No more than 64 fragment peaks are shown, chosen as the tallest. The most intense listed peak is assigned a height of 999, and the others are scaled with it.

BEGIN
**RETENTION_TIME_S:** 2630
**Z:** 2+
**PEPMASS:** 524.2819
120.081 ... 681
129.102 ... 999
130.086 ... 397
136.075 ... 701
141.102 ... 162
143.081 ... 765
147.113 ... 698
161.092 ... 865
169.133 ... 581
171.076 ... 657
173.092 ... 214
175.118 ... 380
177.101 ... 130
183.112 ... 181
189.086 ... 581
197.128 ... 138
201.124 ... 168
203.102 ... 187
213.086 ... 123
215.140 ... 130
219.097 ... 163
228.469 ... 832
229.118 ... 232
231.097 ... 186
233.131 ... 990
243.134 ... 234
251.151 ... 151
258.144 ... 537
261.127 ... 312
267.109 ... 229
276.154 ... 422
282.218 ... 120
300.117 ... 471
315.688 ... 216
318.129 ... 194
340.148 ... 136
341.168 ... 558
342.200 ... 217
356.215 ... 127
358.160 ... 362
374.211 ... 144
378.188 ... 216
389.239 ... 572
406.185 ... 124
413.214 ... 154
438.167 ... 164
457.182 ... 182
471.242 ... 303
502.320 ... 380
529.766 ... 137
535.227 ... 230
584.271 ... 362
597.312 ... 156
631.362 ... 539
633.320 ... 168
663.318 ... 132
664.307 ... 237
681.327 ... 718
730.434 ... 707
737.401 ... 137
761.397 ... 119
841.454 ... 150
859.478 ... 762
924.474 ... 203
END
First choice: STEVEILEK
ID confidence: firm
Alternatives: n/a
Mods: none | Theoretical neutral mass: 1046.5496 Da | Bonds covered: 7 of 8 | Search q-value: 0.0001 | Protein's organism: Homo sapiens | Observed mass: 1046.549 Da
Assignments:
mz,ion
129.10,y(1)-H2O
161.09,a(2)
859.48,y(7)
730.43,y(6)
147.11,y(1)
171.08,b(2)-H2O
189.09,b(2)
389.24,y(3)
631.36,y(5)
258.14,y(2)-H2O
300.12,b(3)-H2O
276.15,y(2)
130.09,y(1)-NH3
502.32,y(4)
358.16,int(EVE)
471.24,int(EVEI)
342.20,int(VEI)
318.13,b(3)
340.15,int(EVE-H2O)
356.22,int(EIL)

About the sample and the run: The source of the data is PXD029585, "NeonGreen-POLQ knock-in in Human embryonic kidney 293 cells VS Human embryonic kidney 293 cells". Sample organism: Homo sapiens. Sample conditions: strain: HEK-293T; material: nuclear extract; extract: mNeonGreen-Trap immunoprecipitation. The proteins had been digested by trypsin. Recorded with HCD fragmentation (instrument: Orbitrap Exploris 480).